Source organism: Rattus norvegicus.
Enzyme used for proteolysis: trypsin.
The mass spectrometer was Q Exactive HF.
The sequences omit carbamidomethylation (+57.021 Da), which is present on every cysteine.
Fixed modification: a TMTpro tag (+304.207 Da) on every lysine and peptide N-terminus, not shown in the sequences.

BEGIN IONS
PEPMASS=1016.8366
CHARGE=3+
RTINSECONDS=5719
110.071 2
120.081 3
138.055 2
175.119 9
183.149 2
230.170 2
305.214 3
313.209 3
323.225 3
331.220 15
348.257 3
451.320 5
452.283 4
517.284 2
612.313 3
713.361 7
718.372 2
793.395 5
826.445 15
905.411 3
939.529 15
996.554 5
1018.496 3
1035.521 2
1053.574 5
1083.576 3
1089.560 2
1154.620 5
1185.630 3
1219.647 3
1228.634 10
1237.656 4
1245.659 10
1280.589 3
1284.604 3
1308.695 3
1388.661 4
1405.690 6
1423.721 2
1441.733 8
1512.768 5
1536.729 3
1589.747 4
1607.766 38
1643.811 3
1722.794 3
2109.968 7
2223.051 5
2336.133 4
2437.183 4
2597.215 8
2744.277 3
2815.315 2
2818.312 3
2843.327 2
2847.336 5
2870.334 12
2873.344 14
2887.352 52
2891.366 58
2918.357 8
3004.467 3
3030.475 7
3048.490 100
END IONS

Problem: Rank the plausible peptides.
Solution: FCTLLGGTTADAMCPILEFEADRR
Estimated confidence: confident

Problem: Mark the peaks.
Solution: 120.081 (F immonium); 175.119 (y1); 305.214 (intact tag); 313.209 (y2-H2O); 331.220 (y2); 452.283 (b1); 517.284 (y4); 612.313 (b2); 713.361 (b3); 793.395 (y6); 826.445 (b4); 905.411 (y7-NH3); 939.529 (b5); 996.554 (b6); 1018.496 (y8-NH3); 1035.521 (y8); 1053.574 (b7); 1154.620 (b8); 1228.634 (y10-NH3); 1237.656 (b9-H2O); 1245.659 (y10); 1308.695 (b10-H2O); 1388.661 (y11-NH3); 1405.690 (y11); 1423.721 (b11-H2O); 1441.733 (b11); 1512.768 (b12); 1536.729 (y12); 1589.747 (y13-H2O); 1607.766 (y13); 1643.811 (b13); 1722.794 (y14); 2109.968 (y19); 2223.051 (y20); 2336.133 (y21); 2437.183 (y22); 2597.215 (y23); 3048.490 (precursor)

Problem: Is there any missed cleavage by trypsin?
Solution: Cleavage was missed after R23, for a total of 1.

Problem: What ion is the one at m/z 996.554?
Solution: The ion at m/z 996.554 is b6, corresponding to the first 6 residues (FCTLLG), charge 1+.